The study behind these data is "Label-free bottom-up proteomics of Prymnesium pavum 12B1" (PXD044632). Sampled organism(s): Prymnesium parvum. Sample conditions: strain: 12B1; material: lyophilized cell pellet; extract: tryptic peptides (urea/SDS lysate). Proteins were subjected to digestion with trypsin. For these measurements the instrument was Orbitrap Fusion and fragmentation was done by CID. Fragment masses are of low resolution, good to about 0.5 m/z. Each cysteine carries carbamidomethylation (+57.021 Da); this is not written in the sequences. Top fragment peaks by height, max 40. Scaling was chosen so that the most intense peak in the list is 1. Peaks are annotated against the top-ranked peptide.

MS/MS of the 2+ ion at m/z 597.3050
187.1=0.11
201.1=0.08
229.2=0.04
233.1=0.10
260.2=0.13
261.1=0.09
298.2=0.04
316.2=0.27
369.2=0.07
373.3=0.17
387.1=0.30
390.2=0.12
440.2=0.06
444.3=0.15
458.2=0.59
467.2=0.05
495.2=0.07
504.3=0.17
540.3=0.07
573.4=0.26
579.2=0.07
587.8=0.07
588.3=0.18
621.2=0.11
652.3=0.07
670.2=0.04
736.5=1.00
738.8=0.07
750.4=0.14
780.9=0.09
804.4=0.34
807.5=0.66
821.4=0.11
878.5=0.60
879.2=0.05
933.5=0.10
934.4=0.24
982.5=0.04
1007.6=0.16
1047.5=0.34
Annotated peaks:
736.5 y6
807.5 y7
878.5 y8
458.2 b5
1047.5 b10
387.1 b4
316.2 b3
573.4 y5
934.4 b9
588.3 parent-H2O(2+)
373.3 y3
504.3 y9(2+)
1007.6 y9
444.3 y4
750.4 b7
260.2 y2
621.2 b6
187.1 b2
821.4 b8
495.2 y9-H2O(2+)
369.2 b4-H2O
440.2 b5-H2O
298.2 b3-H2O
What it could be:
* DAEAAYEALIK (near certain)
PTMs: none; Chemical formula: C53H84N12O19; Calculated mass: 1192.5976 Da; Share of listed intensity explained: 80%; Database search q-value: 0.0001; Protein: Uncharacterized protein (AB1Y20_021938, A0AB34JHC7); Location: 163-173; Organism: Prymnesium parvum; Measured neutral mass: 1192.595 Da; Stretches of unproven order: D1-A2